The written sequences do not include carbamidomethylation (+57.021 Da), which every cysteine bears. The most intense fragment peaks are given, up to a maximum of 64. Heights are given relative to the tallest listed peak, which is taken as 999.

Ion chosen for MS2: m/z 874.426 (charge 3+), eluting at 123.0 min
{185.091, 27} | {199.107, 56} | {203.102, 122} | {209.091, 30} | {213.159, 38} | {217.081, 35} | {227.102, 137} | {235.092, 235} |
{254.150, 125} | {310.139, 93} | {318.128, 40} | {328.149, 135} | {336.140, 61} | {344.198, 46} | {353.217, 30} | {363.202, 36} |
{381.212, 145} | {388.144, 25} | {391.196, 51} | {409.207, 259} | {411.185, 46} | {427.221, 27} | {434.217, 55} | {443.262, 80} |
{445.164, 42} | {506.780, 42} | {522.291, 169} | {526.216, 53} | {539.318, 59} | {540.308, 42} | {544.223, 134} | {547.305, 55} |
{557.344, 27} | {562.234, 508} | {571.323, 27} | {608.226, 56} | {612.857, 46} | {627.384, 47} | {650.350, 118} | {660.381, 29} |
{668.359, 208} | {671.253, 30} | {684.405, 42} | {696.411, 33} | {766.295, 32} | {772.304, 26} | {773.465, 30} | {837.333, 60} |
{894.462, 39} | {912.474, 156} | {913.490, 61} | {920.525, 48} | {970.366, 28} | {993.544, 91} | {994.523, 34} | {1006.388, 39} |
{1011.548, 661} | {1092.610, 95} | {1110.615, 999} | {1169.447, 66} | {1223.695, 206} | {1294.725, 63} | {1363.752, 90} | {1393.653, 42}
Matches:
- EPSILQPFVVLASAYGSGNEPETTD (0.99)
Modified residues: none
Intensity explained: 80%
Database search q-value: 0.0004
Source protein: Glutamate synthase [NADH] (SMACR_02431, A0A8S8ZNE8)
Protein positions: 179-203
Organism: Sordaria macrospora
Precursor neutral mass: 2620.256 Da
Residues the ladder does not order: E1-P2, S3-I4, P7-F8, S13-A14, G16-E20, P21-E22, T24-D25
Assignments:
{185.091, 27} = internal PS | {199.107, 56} = a2 | {203.102, 122} = internal TT | {209.091, 30} = b2-H2O | {213.159, 38} = internal VL | {217.081, 35} = y2-H2O | {227.102, 137} = b2 | {235.092, 235} = y2 |
{254.150, 125} = ? | {310.139, 93} = internal PET-H2O | {318.128, 40} = y3-H2O | {328.149, 135} = internal PET | {336.140, 61} = y3 | {344.198, 46} = internal PFV | {353.217, 30} = ? | {363.202, 36} = ? |
{381.212, 145} = ? | {388.144, 25} = internal SGNE | {391.196, 51} = ? | {409.207, 259} = b4-H2O | {411.185, 46} = ? | {427.221, 27} = b4 | {434.217, 55} = ? | {443.262, 80} = internal PFVV |
{445.164, 42} = ? | {506.780, 42} = ? | {522.291, 169} = b5-H2O | {526.216, 53} = ? | {539.318, 59} = internal PSILQ | {540.308, 42} = b5 | {544.223, 134} = y5-H2O | {547.305, 55} = ? |
{557.344, 27} = ? | {562.234, 508} = y5 | {571.323, 27} = ? | {608.226, 56} = ? | {612.857, 46} = ? | {627.384, 47} = internal PFVVLA | {650.350, 118} = b6-H2O | {660.381, 29} = ? |
{668.359, 208} = b6 | {671.253, 30} = ? | {684.405, 42} = ? | {696.411, 33} = ? | {766.295, 32} = ? | {772.304, 26} = ? | {773.465, 30} = ? | {837.333, 60} = ? |
{894.462, 39} = b8-H2O | {912.474, 156} = b8 | {913.490, 61} = ? | {920.525, 48} = ? | {970.366, 28} = ? | {993.544, 91} = b9-H2O | {994.523, 34} = b9-NH3 | {1006.388, 39} = y10 |
{1011.548, 661} = b9 | {1092.610, 95} = b10-H2O | {1110.615, 999} = b10 | {1169.447, 66} = y11 | {1223.695, 206} = b11 | {1294.725, 63} = b12 | {1363.752, 90} = b13-H2O | {1393.653, 42} = ?

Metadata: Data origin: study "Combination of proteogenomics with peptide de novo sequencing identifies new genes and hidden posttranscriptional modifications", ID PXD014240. The sample is from Sordaria macrospora. Experimental condition: strain: R19027 (wild type); genotype: wild type; genome: PRJNA391581; material: mycelium; time: 7 days; medium: BMM liquid medium; method: trypsin digestion, pH 8. Digestion of the proteins employed trypsin.